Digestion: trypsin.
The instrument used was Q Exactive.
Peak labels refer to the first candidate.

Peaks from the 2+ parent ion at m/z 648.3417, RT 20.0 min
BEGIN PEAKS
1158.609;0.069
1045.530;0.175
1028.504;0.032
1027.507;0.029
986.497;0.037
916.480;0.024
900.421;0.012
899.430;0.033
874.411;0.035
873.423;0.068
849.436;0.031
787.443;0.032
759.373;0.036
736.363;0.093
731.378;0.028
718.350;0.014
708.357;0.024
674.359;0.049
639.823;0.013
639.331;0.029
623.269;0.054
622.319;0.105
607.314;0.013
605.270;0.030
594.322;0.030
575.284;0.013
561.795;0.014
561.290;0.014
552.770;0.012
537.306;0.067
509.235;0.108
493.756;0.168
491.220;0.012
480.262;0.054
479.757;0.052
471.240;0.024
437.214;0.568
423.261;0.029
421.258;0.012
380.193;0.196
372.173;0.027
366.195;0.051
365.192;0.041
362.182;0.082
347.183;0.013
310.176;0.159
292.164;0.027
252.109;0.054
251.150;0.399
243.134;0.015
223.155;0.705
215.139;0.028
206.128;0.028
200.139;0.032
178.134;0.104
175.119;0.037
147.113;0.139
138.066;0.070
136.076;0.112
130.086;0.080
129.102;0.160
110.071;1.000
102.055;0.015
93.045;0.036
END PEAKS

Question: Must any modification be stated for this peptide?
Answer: No reportable modification.

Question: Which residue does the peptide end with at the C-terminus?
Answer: The residue is lysine (K).

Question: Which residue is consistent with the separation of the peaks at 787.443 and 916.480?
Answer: Between the peaks lies a gap of 129.037, matching glutamate (E), for which the residue mass is 129.043.

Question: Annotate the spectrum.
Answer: {"y1 +K": 147.11, "y2 +Y": 310.18, "y3 +L": 423.26, "y4 +N": 537.31, "y5 +H": 674.36, "y6 +L": 787.44, "y7 +E": 916.48, "y8 +E": 1045.53, "y9 +I": 1158.61, "b2 +HI": 251.15, "b3 +E": 380.19, "b4 +E": 509.24, "b5 +L": 622.32, "b6 +H": 759.37, "b7 +N": 873.42, "b7^2+": 437.21, "b8 +L": 986.50, "b8^2+": 493.76, "b9^2+ +Y": 575.28, "y1-H2O": 129.10, "y1-NH3": 130.09, "y2-H2O": 292.16, "y8-H2O": 1027.51, "y8-NH3": 1028.50, "b3-H2O": 362.18, "b4-H2O": 491.22, "a2": 223.16, "a5": 594.32, "a6": 731.38, "precursor-H2O^2+": 639.33, "precursor-NH3^2+": 639.82, "int. IE-CO": 215.14, "int. IE": 243.13, "int. HN": 252.11, "int. LHN": 365.19, "int. IEE": 372.17, "immonium E": 102.06, "immonium H": 110.07, "immonium Y": 136.08}

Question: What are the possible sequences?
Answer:
* HIEELHNLYK, 0.99

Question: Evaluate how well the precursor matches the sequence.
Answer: m/z calculated: 648.3408. Resulting error: +1.4 ppm.

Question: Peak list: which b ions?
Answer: b2, b3, b4, b5, b6, b7, b8 and b9.